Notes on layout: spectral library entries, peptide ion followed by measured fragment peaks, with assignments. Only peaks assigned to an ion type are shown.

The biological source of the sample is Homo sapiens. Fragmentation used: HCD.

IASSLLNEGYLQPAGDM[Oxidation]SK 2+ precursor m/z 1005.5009
129.10 5 y1-18
136.08 5 Imm-Y
147.11 7 y1
157.13 13 a2
185.13 27 b2
234.14 12 y2
244.09 8 internal AGD
254.15 5 b3-18
270.14 23 internal SSL-18
272.16 4 b3
288.16 8 internal SSL
301.11 8 internal NEG
317.18 8 y3-64
331.20 8 a4
341.15 7 internal PAGD
341.18 35 b4-18
350.14 5 internal EGY
359.19 26 b4
381.18 12 y3
401.24 9 internal SSLL
432.21 6 y4-64
444.28 15 a5
454.27 10 b5-18
464.18 5 internal NEGY
472.28 16 b5
488.18 5 internal PAGDM[Oxidation]
489.23 15 y5-64
496.21 7 y4
553.23 20 y5
560.26 6 y6-64
575.21 4 internal PAGDM[Oxidation]S
657.32 97 y7-64
703.31 11 y7-18
721.32 100 y7
831.37 5 y8-18
832.35 14 y8-17
898.46 7 y9-64
962.46 10 y9
1061.52 5 y10-64
1118.55 8 y11-64
1361.63 6 y13-64
Reliability: secure

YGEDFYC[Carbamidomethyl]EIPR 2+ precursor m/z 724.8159
102.06 7 Imm-E
120.08 15 Imm-F
133.04 2 Imm-C(cam)
136.08 100 Imm-Y
159.08 2 internal GE-28
175.12 9 y1
187.07 6 internal GE
193.10 11 a2
217.08 1 internal ED-28
221.09 21 b2
235.11 3 internal DF-28
245.08 2 internal ED
254.16 1 y2-18
255.14 12 y2-17
263.10 3 internal DF
272.17 23 y2
290.08 5 internal C[Carbamidomethyl]E
302.10 7 internal GED
324.10 3 internal YC[Carbamidomethyl]
350.13 3 b3
385.26 10 y3
403.16 2 internal C[Carbamidomethyl]EI
453.14 5 internal YC[Carbamidomethyl]E
465.16 4 b4
514.30 4 y4
566.23 3 internal YC[Carbamidomethyl]EI
674.33 19 y5
837.39 23 y6
984.46 14 y7
1099.49 9 y8
1177.46 1 b9
1285.55 7 y10
Reliability: secure

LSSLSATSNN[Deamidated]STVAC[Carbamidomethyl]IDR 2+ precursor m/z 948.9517
159.08 3 internal SA
173.13 18 a2
175.12 49 y1
183.11 14 b2-18
201.12 31 b2
242.11 3 internal SAT-18
254.15 12 internal LSA-18
260.12 4 internal SAT
270.14 89 b3-18
272.16 2 internal LSA
288.15 32 b3
290.15 16 y2
359.19 3 internal SLSA
375.19 4 internal SSLS
383.23 11 b4-18
403.23 16 y3
470.26 8 b5-18
488.27 3 b5
541.30 7 b6-18
546.23 3 y4-17
559.31 3 b6
563.26 31 y4
634.30 61 y5
642.34 4 b7-18
733.36 15 y6
740.32 3 y14-17^2
834.41 31 y7
921.45 100 y8
1018.46 7 y9-18
1019.45 5 y9-17
1036.47 66 y9
1133.50 11 y10-17
1150.52 61 y10
1237.55 81 y11
1320.58 4 y12-18
1321.58 12 y12-17
1338.60 87 y12
1391.61 9 y13-18
1409.64 50 y13
1478.64 8 y14-18
1496.66 68 y14
Reliability: secure

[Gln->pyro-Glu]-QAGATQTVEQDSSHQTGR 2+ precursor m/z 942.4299
101.07 2 Imm-Q
175.12 8 y1
201.12 1 internal TV
212.10 12 a3
230.11 20 internal TQ
232.14 19 y2
240.10 1 b3
283.14 18 a4
311.14 29 b4
313.15 8 internal TQT-18
331.16 5 internal TQT
333.19 35 y3
384.19 5 a5
394.17 35 b5-18
412.18 50 b5
443.24 2 y4-18
458.23 2 internal QTVE
461.25 28 y4
522.23 16 b6-18
540.24 11 b6
572.75 1 y10^2
598.31 20 y5
622.29 2 y11^2
623.28 56 b7-18
641.29 42 b7
663.81 2 y12-18^2
672.81 13 y12^2
685.34 14 y6
722.35 29 b8-18
727.83 4 y13-18^2
728.33 15 y13-17^2
736.84 10 y13^2
740.36 5 b8
772.37 43 y7
778.36 2 y14-18^2
778.86 5 y14-17^2
787.36 20 y14^2
822.88 2 y15^2
851.39 11 y16^2
869.40 5 b9
887.40 38 y8
933.42 37 prec-18^2
933.92 57 prec-17^2
998.44 7 y9-17
1015.46 40 y9
1126.49 10 y10-18
1127.49 11 y10-18+i
1144.50 100 y10
1226.54 6 y11-17
1243.57 46 y11
1326.60 3 y12-18
1327.59 5 y12-17
1344.62 57 y12
1405.60 2 b14-18
1423.61 4 b14
1455.65 9 y13-17
1472.68 11 y13
1551.66 9 b15
1556.70 2 y14-17
1652.72 2 b16
Reliability: secure

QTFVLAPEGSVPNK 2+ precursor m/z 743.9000
120.08 25 Imm-F
129.10 11 y1-18
130.09 5 y1-17
147.11 6 y1
185.17 27 internal VL-28
202.12 5 a2
212.10 24 b2-18
213.16 25 internal VL
227.10 7 internal PE
230.12 35 b2
341.19 7 y3-17
348.19 6 internal TFV
358.21 89 y3
359.17 10 b3-18
360.16 7 b3-17
377.19 10 b3
414.22 9 y8^2
458.24 12 b4-18
459.23 33 b4-17
476.25 12 b4
572.31 7 b5-17
589.34 7 b5
601.33 10 y6
642.36 8 b6-18
827.43 100 y8
898.46 73 y9
1011.55 60 y10
1030.54 9 b10
1093.59 12 y11-17
1111.59 12 b11-18
1257.68 24 y12
Reliability: secure

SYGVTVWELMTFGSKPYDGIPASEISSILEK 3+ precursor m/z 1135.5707
141.10 4 internal PA-28
147.11 3 y1
159.09 5 Imm-W
169.10 5 internal PA
201.12 4 internal VT
216.13 3 internal SK
223.11 35 a2
251.10 22 b2
256.13 3 internal PAS
258.14 10 y2-18
276.16 5 y2
308.12 45 b3
316.13 7 internal WE
339.20 4 internal GIPA
376.15 4 internal PYD
379.20 15 a4
385.17 10 internal PASE
389.18 3 b4-18
389.24 12 y3
407.19 9 b4
415.20 4 internal VWE
429.21 5 internal WEL
480.24 4 a5
490.23 20 b5-18
498.25 9 internal PASEI
502.32 4 y4
508.24 8 b5
516.24 5 internal TVWE
546.25 7 internal PYDGI
579.31 3 a6
585.29 5 internal PASEIS
587.32 14 y11^2
607.31 5 b6
676.39 16 y6
775.38 3 b7-18
789.47 9 y7
793.38 3 b7
904.42 4 b8-18
918.52 4 y8
922.43 4 b8
996.02 4 y19^2
1005.55 14 y9
1017.51 3 b9-18
1035.51 3 b9
1069.55 3 y20^2
1076.58 7 y10
1120.08 5 y21^2
1155.62 4 y11-18
1173.64 100 y11
1185.60 6 y22^2
1242.15 6 y23^2
1306.67 6 y24^2
1307.17 11 y24^2+i
1343.74 18 y13
1399.70 15 y25^2
1449.24 4 y26^2
1449.74 9 y26^2+i
1458.77 4 y14
1499.76 9 y27^2
1718.89 27 y16
1991.05 4 y19
Reliability: secure